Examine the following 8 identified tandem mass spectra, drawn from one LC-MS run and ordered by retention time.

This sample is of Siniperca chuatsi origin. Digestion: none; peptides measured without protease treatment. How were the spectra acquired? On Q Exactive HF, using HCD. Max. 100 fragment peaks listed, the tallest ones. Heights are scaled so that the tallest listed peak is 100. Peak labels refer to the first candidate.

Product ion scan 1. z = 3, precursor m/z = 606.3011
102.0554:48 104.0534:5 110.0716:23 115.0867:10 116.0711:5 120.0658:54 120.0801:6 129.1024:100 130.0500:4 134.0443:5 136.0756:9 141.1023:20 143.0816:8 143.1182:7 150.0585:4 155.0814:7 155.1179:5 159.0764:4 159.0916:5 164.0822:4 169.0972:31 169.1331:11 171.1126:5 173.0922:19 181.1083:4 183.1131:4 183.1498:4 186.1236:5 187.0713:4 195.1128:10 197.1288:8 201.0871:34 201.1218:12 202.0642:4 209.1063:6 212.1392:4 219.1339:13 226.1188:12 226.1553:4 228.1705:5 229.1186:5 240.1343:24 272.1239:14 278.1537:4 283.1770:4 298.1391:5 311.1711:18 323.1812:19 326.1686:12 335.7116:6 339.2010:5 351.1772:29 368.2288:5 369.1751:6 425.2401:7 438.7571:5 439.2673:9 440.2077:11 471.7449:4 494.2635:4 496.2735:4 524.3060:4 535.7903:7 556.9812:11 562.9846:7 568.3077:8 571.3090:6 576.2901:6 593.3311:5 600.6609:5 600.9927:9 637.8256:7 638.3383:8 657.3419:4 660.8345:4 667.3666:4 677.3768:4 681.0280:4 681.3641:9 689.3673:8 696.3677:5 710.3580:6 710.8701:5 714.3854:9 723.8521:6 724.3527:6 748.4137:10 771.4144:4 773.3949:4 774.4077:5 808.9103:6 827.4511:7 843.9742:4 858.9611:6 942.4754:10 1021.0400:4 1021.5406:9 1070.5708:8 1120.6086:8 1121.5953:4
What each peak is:
mz,ion
134.0443,y1
637.8256,y10²⁺
723.8521,y12²⁺
773.3949,y13²⁺
808.9103,y14²⁺
201.0871,b2
272.1239,b3
187.0713,y2-H2O
1070.5708,y9-H2O
535.7903,y9-H2O²⁺
173.0922,a2
102.0554,immonium E
159.0916,immonium W
724.3527,y12²⁺+i
Assignment: AEAVGDWRKNIEDKAD, probability 90%

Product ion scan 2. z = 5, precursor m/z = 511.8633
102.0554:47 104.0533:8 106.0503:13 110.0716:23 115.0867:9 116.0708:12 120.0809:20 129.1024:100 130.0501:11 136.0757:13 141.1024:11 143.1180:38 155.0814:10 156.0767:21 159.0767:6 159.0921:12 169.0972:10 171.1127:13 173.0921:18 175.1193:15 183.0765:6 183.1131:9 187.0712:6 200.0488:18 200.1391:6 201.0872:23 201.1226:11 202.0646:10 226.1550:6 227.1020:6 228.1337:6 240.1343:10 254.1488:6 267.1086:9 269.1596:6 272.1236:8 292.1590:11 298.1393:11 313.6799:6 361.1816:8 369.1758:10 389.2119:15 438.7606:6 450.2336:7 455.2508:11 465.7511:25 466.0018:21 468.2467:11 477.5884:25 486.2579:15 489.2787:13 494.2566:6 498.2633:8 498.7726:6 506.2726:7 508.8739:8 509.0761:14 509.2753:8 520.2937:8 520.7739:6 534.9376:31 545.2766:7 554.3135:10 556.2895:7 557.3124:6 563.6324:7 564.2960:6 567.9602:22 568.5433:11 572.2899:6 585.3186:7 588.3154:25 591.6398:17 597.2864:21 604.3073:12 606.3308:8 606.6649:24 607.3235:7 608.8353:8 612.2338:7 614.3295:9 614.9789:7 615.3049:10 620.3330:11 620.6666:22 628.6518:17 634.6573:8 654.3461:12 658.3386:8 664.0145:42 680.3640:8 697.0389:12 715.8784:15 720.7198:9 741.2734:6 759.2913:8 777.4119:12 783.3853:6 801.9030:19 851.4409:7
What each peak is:
mz,ion
175.1193,y1
361.1816,y3
489.2787,y4
604.3073,y5
715.8784,y11²⁺
477.5884,y11³⁺
801.9030,y13²⁺
534.9376,y13³⁺
851.4409,y14²⁺
567.9602,y14³⁺
591.6398,y15³⁺
634.6573,y16³⁺
658.3386,y17³⁺
486.2579,b4
292.1590,b5²⁺
654.3461,b6
783.3853,b7
614.3295,y10-NH3²⁺
468.2467,b4-H2O
228.1337,int(AVG)
272.1236,int(AEA)
298.1393,int(EPA)
369.1758,int(PAEA)
102.0554,immonium E
159.0921,immonium W
Assignment: VKEEPAEAVGDWRKNIEDKADR, probability 99%

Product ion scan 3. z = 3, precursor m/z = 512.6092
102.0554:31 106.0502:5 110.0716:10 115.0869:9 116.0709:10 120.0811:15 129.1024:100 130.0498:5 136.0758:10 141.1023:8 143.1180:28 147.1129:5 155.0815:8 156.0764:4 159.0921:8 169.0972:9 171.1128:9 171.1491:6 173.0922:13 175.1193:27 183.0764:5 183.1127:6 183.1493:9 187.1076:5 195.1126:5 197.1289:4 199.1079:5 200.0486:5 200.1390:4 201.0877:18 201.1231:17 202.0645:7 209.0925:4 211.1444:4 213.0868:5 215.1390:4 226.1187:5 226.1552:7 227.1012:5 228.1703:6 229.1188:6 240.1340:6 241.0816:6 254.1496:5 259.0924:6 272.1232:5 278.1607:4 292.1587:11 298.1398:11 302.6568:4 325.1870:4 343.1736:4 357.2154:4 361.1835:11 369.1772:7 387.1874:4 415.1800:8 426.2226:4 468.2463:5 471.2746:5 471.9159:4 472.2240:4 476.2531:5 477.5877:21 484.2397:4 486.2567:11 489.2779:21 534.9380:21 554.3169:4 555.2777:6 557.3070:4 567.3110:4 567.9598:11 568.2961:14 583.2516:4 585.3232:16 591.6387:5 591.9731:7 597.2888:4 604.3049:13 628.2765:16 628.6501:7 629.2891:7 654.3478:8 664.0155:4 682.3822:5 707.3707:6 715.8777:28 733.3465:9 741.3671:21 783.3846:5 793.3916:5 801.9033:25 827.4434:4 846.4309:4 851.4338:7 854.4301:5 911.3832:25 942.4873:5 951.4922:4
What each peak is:
mz,ion
426.2226,y4
628.2765,y6
741.3671,y7
951.4922,y9
476.2531,y9²⁺
357.2154,b3
585.3232,b5
682.3822,b6
226.1187,b2-H2O
227.1012,b2-NH3
567.3110,b5-H2O
568.2961,b5-NH3
489.2779,b9-H2O²⁺
110.0716,immonium H
Assignment: KDLLDPIISDRHGG, probability 90%
Probably mixed in: VKEEPAEAVGDWRKNIEDKADR [z=5] - y1 175.1193, b2 228.1703, y3 361.1835, b4 486.2567, y5 604.3049, b6 654.3478, y6 733.3465, b7 783.3846, y7 846.4309, b8 854.4301

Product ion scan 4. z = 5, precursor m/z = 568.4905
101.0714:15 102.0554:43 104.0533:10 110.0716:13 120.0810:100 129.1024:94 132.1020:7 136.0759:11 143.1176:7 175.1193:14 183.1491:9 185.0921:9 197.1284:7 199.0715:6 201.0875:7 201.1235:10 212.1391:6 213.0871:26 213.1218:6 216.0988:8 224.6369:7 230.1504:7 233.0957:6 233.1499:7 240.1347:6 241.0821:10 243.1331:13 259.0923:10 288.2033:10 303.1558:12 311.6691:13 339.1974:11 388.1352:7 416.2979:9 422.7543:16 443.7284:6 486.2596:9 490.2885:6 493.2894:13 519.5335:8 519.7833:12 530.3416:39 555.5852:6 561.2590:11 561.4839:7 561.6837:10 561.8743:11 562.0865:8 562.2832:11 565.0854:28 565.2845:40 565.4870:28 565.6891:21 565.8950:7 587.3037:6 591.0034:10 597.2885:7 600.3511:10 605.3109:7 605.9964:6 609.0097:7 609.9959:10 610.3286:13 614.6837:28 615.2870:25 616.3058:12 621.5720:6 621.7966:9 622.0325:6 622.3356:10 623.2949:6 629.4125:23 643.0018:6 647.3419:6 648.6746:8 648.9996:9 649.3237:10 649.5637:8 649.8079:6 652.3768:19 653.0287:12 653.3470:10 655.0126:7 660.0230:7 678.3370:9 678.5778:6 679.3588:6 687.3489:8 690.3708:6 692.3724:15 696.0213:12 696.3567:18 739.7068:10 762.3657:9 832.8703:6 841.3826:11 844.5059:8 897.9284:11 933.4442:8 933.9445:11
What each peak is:
mz,ion
175.1193,y1
288.2033,y2
416.2979,y3
530.3416,y4
629.4125,y5
844.5059,y7
422.7543,y7²⁺
609.9959,y16³⁺
696.0213,y18³⁺
739.7068,y19³⁺
493.2894,b4
622.3356,b5
311.6691,b5²⁺
841.3826,b14²⁺
561.2590,b14³⁺
897.9284,b15²⁺
933.4442,b16²⁺
605.3109,b5-NH3
303.1558,b5-NH3²⁺
832.8703,b14-NH3²⁺
565.0854,precursor-NH3⁵⁺
101.0714,immonium Q
102.0554,immonium E
104.0533,immonium M
110.0716,immonium H
565.2845,precursor-NH3⁵⁺+i
565.4870,precursor-NH3⁵⁺+2i
565.6891,precursor-NH3⁵⁺+3i
610.3286,y16³⁺+i
696.3567,y18³⁺+i
933.9445,b16²⁺+i
Assignment: KVQHEMEEAQERADIAESQVNKLR, probability 99%

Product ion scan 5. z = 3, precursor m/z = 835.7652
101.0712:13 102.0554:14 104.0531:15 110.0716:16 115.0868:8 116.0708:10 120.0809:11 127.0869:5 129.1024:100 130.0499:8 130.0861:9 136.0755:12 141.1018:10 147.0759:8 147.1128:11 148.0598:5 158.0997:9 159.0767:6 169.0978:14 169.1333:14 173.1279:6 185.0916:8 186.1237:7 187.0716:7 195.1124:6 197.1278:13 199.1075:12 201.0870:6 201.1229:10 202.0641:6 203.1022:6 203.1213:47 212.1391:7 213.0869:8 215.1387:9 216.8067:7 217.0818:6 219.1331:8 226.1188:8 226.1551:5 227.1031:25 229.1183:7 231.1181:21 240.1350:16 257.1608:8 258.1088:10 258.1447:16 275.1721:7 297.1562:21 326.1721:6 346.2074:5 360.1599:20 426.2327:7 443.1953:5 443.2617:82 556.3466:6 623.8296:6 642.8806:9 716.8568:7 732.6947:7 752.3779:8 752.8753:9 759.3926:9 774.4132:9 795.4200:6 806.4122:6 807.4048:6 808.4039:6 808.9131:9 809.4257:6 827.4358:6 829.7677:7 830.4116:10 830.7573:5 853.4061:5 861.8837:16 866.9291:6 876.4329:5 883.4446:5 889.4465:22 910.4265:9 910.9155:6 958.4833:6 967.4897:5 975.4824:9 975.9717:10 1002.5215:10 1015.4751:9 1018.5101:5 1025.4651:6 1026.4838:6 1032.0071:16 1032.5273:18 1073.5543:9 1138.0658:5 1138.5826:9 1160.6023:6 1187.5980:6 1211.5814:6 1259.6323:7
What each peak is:
mz,ion
147.1128,y1
275.1721,y2
346.2074,y3
443.2617,y4
556.3466,y5
774.4132,y7
889.4465,y8
1002.5215,y9
1073.5543,y10
1259.6323,y12
1138.0658,y20²⁺
1187.5980,y21²⁺
231.1181,b2
360.1599,b3
876.4329,b7
623.8296,b10²⁺
716.8568,b12²⁺
752.3779,b13²⁺
808.9131,b14²⁺
975.4824,b17²⁺
1032.0071,b18²⁺
129.1024,y1-H2O
130.0861,y1-NH3
257.1608,y2-H2O
258.1447,y2-NH3
426.2327,y4-NH3
806.4122,y15-H2O²⁺
203.1213,a2
829.7677,precursor-H2O³⁺
258.1088,int(GEA)
297.1562,int(PAQ)
101.0712,immonium Q
102.0554,immonium E
104.0531,immonium M
752.8753,b13²⁺+i
Assignment: MVEMEKKLEKGEAIDSMIPAQK, probability 99%

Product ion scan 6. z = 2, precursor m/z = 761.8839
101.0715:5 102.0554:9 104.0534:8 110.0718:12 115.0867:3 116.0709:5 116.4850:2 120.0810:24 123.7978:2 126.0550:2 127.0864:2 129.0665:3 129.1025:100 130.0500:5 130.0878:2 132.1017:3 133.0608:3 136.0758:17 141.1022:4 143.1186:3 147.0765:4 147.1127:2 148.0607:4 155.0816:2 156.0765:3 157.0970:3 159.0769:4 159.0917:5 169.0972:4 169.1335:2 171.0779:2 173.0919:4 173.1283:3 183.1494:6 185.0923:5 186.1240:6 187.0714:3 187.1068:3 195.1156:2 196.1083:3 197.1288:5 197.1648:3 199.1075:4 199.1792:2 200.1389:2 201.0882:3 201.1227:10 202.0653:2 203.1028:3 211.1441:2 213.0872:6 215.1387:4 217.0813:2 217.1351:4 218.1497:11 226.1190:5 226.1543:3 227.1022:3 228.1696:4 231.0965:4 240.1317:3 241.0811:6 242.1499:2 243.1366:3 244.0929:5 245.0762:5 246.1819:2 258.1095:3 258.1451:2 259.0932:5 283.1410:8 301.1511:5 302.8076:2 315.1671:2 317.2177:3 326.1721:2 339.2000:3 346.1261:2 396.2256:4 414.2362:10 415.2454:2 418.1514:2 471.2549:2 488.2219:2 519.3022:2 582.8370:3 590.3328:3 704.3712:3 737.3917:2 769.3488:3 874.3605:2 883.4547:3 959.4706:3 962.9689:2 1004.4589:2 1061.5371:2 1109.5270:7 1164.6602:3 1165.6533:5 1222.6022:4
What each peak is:
mz,ion
218.1497,y2
317.2177,y3
519.3022,y5
590.3328,y6
737.3917,y7
1109.5270,y11
1222.6022,y12
704.3712,y14²⁺
301.1511,b3
414.2362,b4
471.2549,b5
1004.4589,b10
200.1389,y2-H2O
201.1227,y2-NH3
283.1410,b3-H2O
396.2256,b4-H2O
769.3488,b8-NH3
242.1499,int(IGA)
244.0929,int(GAD)
102.0554,immonium E
104.0534,immonium M
120.0810,immonium F
Assignment: DGKIGADEFAAMVKA, probability 99%

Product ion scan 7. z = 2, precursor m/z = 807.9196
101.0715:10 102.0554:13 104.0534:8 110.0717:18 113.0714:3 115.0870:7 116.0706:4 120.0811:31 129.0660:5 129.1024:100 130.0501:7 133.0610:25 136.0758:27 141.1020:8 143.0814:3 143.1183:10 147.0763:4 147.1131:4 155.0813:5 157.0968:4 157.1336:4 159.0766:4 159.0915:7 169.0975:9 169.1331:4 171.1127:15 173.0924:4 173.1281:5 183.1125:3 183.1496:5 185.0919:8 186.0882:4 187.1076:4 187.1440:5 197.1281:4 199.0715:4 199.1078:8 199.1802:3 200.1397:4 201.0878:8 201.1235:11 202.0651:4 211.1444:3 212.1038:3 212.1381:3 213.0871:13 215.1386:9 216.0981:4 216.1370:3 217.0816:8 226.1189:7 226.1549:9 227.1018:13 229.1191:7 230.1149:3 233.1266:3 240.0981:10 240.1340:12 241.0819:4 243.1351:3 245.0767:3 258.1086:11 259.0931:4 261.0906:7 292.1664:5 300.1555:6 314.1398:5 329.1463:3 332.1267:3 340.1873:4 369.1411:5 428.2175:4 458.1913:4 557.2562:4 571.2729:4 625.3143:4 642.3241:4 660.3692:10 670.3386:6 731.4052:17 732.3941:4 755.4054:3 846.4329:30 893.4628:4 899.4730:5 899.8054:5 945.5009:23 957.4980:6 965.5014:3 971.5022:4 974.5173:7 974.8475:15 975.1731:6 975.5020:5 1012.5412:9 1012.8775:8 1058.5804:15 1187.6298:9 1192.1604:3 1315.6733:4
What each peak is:
mz,ion
660.3692,y6
731.4052,y7
846.4329,y8
945.5009,y9
1058.5804,y10
1187.6298,y11
1315.6733,y12
171.1127,b2
300.1555,b3
428.2175,b4
557.2562,b5
670.3386,b6
143.1183,a2
101.0715,immonium Q
102.0554,immonium E
Assignment: VAEQELVDASERVGL, probability 99%

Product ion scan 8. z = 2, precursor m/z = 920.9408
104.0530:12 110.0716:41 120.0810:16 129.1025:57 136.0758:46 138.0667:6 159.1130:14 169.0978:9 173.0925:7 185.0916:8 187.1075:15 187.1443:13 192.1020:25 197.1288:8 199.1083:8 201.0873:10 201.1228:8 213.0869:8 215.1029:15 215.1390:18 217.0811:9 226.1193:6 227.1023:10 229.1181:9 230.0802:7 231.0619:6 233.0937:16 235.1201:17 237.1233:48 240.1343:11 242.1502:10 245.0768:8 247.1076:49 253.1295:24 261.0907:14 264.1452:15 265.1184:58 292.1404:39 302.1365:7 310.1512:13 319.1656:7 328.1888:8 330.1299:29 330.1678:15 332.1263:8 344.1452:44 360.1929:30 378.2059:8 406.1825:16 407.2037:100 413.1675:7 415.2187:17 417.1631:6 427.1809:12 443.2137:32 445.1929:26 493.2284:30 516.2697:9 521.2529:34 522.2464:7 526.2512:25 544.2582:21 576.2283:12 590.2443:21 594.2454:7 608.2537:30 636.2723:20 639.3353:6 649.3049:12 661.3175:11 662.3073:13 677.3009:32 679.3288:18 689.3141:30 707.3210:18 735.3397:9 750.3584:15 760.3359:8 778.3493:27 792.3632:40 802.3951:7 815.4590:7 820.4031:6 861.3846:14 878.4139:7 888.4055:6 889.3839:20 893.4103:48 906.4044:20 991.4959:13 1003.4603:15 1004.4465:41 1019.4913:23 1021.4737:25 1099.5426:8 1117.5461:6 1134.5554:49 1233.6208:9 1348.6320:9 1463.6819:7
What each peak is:
mz,ion
253.1295,y2
310.1512,y3
407.2037,y4
521.2529,y5
636.2723,y6
735.3397,y7
792.3632,y8
893.4103,y9
1021.4737,y10
1134.5554,y11
1233.6208,y12
1463.6819,y14
265.1184,b2
378.2059,b3
493.2284,b4
608.2537,b5
707.3210,b6
820.4031,b7
235.1201,y2-H2O
292.1404,y3-H2O
1003.4603,y10-H2O
1004.4465,y10-NH3
247.1076,b2-H2O
360.1929,b3-H2O
590.2443,b5-H2O
689.3141,b6-H2O
802.3951,b7-H2O
237.1233,a2
679.3288,a6
187.1075,int(DV-CO)
187.1443,int(TL-CO)
197.1288,int(TL-H2O)
201.1228,int(LD-CO)
215.1029,int(DV)
215.1390,int(TL)
229.1181,int(LD)
231.0619,int(DD)
242.1502,int(IQ)
328.1888,int(DVI)
330.1299,int(DDV)
330.1678,int(TLD)
344.1452,int(LDD)
406.1825,int(NPGH)
443.2137,int(LDDV)
445.1929,int(TLDD)
110.0716,immonium H
136.0758,immonium Y
Assignment: YTLDDVIQTGVDNPGHP, probability 99%